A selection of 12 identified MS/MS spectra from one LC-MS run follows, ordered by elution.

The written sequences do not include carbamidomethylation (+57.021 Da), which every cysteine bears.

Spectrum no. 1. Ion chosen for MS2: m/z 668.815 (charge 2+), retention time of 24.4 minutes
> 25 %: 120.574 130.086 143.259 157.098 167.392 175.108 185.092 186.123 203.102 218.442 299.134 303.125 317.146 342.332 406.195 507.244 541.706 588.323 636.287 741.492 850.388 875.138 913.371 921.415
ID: TTNVADVETSGDK - 0.99
PTMs: none | Theoretical neutral mass: 1335.6154 Da | Source protein: Clathrin heavy chain (KXV57_001556, A0A8H4I9T1)
Explained peaks:
y5: 507.24
y1-NH3: 130.09
y9: 921.42
b2-H2O: 185.09
a2: 175.11
b2: 203.10
b3: 317.15
y4: 406.20
b3-H2O: 299.13
y6: 636.29
y8: 850.39

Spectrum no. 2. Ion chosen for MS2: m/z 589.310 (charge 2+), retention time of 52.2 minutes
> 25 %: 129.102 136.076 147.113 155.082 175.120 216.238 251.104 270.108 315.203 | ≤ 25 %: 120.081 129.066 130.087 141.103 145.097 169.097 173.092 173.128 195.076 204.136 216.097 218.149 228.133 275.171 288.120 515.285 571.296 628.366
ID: ATDYVLAEPAK - 0.99
PTMs: none | Theoretical neutral mass: 1176.6027 Da | Source protein: 4-amino-5-hydroxymethyl-2-methylpyrimidine phosphate synthase (THT S2, Q5RZZ5)
Explained peaks:
Imm-Y: 136.08
y3: 315.20
b3-H2O: 270.11
y1-H2O: 129.10
b2-H2O: 155.08
y1: 147.11
y5: 515.29
a2: 145.10
y6: 628.37
y1-NH3: 130.09
b2: 173.09
y2: 218.15
b3: 288.12
internal PA: 169.10
internal PA-CO: 141.10

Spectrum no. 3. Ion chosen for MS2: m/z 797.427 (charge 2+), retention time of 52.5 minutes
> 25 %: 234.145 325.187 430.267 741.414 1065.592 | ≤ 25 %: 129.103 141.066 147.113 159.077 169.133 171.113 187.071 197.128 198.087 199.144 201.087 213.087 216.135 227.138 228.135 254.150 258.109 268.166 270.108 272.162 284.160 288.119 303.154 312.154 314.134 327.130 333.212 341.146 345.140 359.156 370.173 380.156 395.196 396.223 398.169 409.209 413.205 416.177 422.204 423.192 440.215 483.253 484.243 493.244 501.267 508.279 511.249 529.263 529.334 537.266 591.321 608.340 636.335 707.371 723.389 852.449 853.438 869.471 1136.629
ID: IGTGEAPVQPDVPVSK - 0.99
PTMs: none | Theoretical neutral mass: 1592.8410 Da | Source protein: Uncharacterized protein (KXV57_006215, A0A229W892)
Explained peaks:
y4: 430.27
y7: 741.41
internal PVQ: 325.19
y2: 234.15
y10: 1065.59
internal PV: 197.13
internal PV-CO: 169.13
internal GEA: 258.11
y5: 529.33
internal GE: 187.07
internal GT: 159.08
internal PVQPDV: 636.34
b6-H2O: 511.25
b2: 171.11
internal PVS: 284.16
internal GTGE: 345.14
internal PVQPD: 537.27
b5-H2O: 440.22
y8-NH3: 852.45
b8-H2O: 707.37
internal TGE: 288.12
internal PDV: 312.15
internal EA: 201.09
y2-H2O: 216.14
internal PD: 213.09
a6: 501.27
y11: 1136.63
y1-H2O: 129.10
internal TGEA: 359.16
y1: 147.11
internal QPD: 341.15
internal APVQ: 396.22
internal TGE-H2O: 270.11
internal PDVPV: 508.28
y8: 869.47
internal GT-H2O: 141.07
internal VQ: 228.14
internal PDVP: 409.21
b3: 272.16
y3: 333.21
b3-H2O: 254.15
internal APV: 268.17
b9: 853.44
b6: 529.26

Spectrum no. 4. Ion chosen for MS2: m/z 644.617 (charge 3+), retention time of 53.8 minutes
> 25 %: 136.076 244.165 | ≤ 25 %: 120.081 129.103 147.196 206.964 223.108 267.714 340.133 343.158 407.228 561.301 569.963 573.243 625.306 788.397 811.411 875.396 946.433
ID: YGSATEYDVASYAM[Oxidation]YPK - 0.90
PTMs: oxidation on M14 | Theoretical neutral mass: 1930.8295 Da | Source protein: Pyruvate carboxylase (KXV57_001557, A0A8H4IDC9)
Explained peaks:
Imm-Y: 136.08
y2: 244.17
y7: 875.40
y5: 625.31
y5-CH4SO: 561.30
y3: 407.23
y1-H2O: 129.10
y8: 946.43

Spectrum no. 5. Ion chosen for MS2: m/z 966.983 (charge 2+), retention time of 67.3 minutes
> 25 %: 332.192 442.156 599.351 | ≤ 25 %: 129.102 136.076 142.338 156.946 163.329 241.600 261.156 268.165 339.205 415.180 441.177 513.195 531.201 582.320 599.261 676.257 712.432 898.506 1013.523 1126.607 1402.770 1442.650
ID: ETNDAYLLDGELPGIANK - 0.90
PTMs: none | Theoretical neutral mass: 1931.9476 Da | Source protein: Heat shock protein (HSP30, A0A229WR18)
Explained peaks:
y6: 599.35
b4-H2O: 442.16
y3: 332.19
y11: 1126.61
b5-H2O: 513.20
y6-NH3: 582.32
y7: 712.43
y1-H2O: 129.10
Imm-Y: 136.08
b6-H2O: 676.26
internal LDGE: 415.18
y2: 261.16
y10: 1013.52
y9: 898.51
b5: 531.20
internal LPG: 268.17
y13: 1402.77

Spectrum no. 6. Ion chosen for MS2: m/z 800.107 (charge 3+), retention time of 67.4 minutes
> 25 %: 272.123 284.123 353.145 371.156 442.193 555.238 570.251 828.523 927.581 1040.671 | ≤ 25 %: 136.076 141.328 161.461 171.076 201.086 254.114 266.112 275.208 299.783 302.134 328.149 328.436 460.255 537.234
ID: [Acetyl]-ASTSTTVPTQDQVLVPETLLKK - 0.90
PTMs: acetylation on the N-terminus | Theoretical neutral mass: 2397.3003 Da | Source protein: 60S ribosomal protein L7 (RPL7, A0A229XZC7)
Explained peaks:
y7: 828.52
internal PTQD: 442.19
b3-H2O: 284.12
b4-H2O: 371.16
internal PTQDQ: 570.25
y9: 1040.67
y8: 927.58
b3: 302.13
b2: 201.09
y2: 275.21
internal PET: 328.15

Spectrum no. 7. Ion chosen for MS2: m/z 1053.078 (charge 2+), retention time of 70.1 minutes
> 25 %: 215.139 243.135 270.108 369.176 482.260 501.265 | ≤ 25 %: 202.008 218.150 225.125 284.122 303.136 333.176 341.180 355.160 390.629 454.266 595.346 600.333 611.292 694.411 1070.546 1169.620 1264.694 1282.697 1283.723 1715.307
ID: ELVPGDVIIVGEGQVVPADAK - 0.90
PTMs: none | Theoretical neutral mass: 2104.1416 Da | Source protein: Plasma membrane ATPase (KXV57_006029, A0A8H4IC35)
Explained peaks:
y5: 501.27
internal VPGD: 369.18
internal PGD: 270.11
internal PGDVI: 482.26
b2: 243.14
a2: 215.14
internal PGDVII: 595.35
y11: 1070.55
y6: 600.33
internal PADA: 355.16
y2: 218.15
internal PAD: 284.12
y12: 1169.62
y13: 1282.70
y13-H2O: 1264.69
y3: 333.18
b2-H2O: 225.13

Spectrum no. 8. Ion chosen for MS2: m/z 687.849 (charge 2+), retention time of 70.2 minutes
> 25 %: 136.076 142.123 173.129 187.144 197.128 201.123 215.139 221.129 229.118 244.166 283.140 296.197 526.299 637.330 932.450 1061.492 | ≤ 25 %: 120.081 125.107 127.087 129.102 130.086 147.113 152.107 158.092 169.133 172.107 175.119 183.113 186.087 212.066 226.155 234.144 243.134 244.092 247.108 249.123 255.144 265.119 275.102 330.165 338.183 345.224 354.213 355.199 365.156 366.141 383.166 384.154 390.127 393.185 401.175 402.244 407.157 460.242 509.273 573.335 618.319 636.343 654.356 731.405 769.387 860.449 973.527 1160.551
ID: LTVEYDQPGQPK - 0.99
PTMs: none | Theoretical neutral mass: 1373.6827 Da | Source protein: Plasma membrane ATPase (KXV57_006029, A0A8H4IC35)
Explained peaks:
y5: 526.30
y2: 244.17
b2-H2O: 197.13
internal QPG: 283.14
a2: 187.14
internal TV: 201.12
b2: 215.14
internal TV-CO: 173.13
b3-H2O: 296.20
internal VE: 229.12
y8: 932.45
y6-NH3: 637.33
Imm-Y: 136.08
y9: 1061.49
y1-H2O: 129.10
y1: 147.11
y6: 654.36
y2-H2O: 226.16
y7: 769.39
internal TV-H2O: 183.11
internal YDQ: 407.16
y10: 1160.55
internal TVE: 330.17
internal DQ: 244.09
y5-NH3: 509.27
y3-NH3: 355.20
internal GQ-CO: 158.09
internal GQ: 186.09
y3-H2O: 354.21
y1-NH3: 130.09

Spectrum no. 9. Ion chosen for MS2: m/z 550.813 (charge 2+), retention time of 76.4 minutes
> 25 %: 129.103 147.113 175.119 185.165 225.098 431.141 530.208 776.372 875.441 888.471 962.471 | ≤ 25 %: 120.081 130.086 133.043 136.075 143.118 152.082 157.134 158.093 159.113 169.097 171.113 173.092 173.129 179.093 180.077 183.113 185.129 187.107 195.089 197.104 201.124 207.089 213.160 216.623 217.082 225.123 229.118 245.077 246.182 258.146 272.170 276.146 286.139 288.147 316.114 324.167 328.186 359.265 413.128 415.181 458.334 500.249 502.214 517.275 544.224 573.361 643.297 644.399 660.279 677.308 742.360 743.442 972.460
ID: VIDEADVIVK - 0.99
PTMs: none | Theoretical neutral mass: 1099.6125 Da | Source protein: Enoyl reductase (ER) domain-containing protein (KXV57_009484, A0A229WBZ0)
Explained peaks:
a2: 185.17
internal DEAD: 431.14
y1-H2O: 129.10
y8: 888.47
y1: 147.11
b2: 213.16
y1-NH3: 130.09
y3: 359.27
b6: 643.30
y2: 246.18
internal DEA: 316.11
internal EADV: 415.18
internal ADV: 286.14
y4: 458.33
y6: 644.40
b3: 328.19
b7: 742.36
y5: 573.36

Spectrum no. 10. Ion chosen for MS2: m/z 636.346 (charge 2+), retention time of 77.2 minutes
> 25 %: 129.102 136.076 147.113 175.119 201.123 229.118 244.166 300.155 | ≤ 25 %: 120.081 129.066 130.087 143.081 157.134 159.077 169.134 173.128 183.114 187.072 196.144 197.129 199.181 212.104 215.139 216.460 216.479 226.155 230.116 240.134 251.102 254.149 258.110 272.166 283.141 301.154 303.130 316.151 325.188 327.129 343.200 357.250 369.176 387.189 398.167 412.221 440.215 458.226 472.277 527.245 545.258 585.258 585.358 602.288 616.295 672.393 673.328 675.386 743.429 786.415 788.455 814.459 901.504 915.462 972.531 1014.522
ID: LDAASAASLDIPK - 0.99
PTMs: none | Theoretical neutral mass: 1270.6769 Da | Source protein: Transaldolase (KXV57_004093, A0A229WKR4)
Explained peaks:
b2: 229.12
y2: 244.17
a2: 201.12
b3: 300.16
y1-H2O: 129.10
y1: 147.11
internal DA: 187.07
internal SLD: 316.15
internal AS: 159.08
internal ASLD: 387.19
y7: 743.43
y9: 901.50
y2-H2O: 226.16
y6: 672.39
internal DAA: 258.11
y8: 814.46
y3: 357.25
y1-NH3: 130.09
y4: 472.28
internal AA: 143.08
b5-H2O: 440.22
b5: 458.23
y10: 972.53
internal AASL: 343.20
y5: 585.36

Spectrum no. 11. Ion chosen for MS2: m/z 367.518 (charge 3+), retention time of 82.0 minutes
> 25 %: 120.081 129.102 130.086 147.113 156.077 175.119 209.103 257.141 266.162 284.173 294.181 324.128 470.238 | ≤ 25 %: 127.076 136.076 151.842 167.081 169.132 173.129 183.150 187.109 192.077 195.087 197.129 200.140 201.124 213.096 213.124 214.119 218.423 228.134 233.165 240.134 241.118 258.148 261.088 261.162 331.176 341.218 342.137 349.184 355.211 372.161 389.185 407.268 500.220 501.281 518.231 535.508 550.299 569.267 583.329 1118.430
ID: KEMEIDAHK - 0.99
PTMs: none | Theoretical neutral mass: 1099.5332 Da | Source protein: Uncharacterized protein (KXV57_003889, A0A229WL87)
Explained peaks:
y1-H2O: 129.10
y1: 147.11
y2: 284.17
y1-NH3: 130.09
y4: 470.24
y2-H2O: 266.16
b2-NH3: 241.12
y3: 355.21
b2-H2O: 240.13
b4: 518.23
b3-NH3: 372.16
y5: 583.33
b4-H2O: 500.22
b2: 258.15
b3: 389.19

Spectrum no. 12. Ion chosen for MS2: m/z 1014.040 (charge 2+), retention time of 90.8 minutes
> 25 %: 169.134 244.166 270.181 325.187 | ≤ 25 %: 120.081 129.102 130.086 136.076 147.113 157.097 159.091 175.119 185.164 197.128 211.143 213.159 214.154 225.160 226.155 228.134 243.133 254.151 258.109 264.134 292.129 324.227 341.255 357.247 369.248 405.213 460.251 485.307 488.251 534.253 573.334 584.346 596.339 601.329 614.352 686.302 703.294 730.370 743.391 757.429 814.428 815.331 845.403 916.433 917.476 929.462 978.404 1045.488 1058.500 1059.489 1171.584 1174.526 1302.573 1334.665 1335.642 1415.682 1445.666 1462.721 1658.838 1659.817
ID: GVIVPVQYLEDAEEQLPK - 0.99
PTMs: none | Theoretical neutral mass: 2026.0623 Da | Source protein: Acetyl-CoA carboxylase (CUT6, A0A9P8NP38)
Explained peaks:
b3: 270.18
internal PVQ: 325.19
internal VP-CO: 169.13
y2: 244.17
b2: 157.10
a2: 129.10
y14: 1658.84
internal VP: 197.13
internal PVQY: 488.25
internal VI-CO: 185.16
y8: 929.46
y5: 614.35
y11: 1334.67
y7: 814.43
Imm-Y: 136.08
y9: 1058.50
y10: 1171.58
y3: 357.25
y4: 485.31
a4: 341.26
internal LP: 211.14
y2-H2O: 226.16
y1: 147.11
b4: 369.25
y6: 743.39
internal QY-CO: 264.13
internal QYL: 405.21
y1-NH3: 130.09
y12-NH3: 1445.67
y12: 1462.72
internal QYLE: 534.25
internal EQ: 258.11
y5-H2O: 596.34
internal VQ: 228.13
internal LE: 243.13
internal VI: 213.16
internal QY: 292.13

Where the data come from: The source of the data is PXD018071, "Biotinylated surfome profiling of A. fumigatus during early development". The sample analysed here came from Aspergillus fumigatus CEA10. Surface biotinylation, bead disruption, PBS then SDS extraction, streptavidin enrichment, trypsin/Lys-C digestion, nanoLC Q Exactive HF data-dependent MS2 (Top15), two analytical replicates. The sample: strain: CEA10; extract: SDS buffer extract. The protease used was trypsin. The instrument was Q Exactive HF.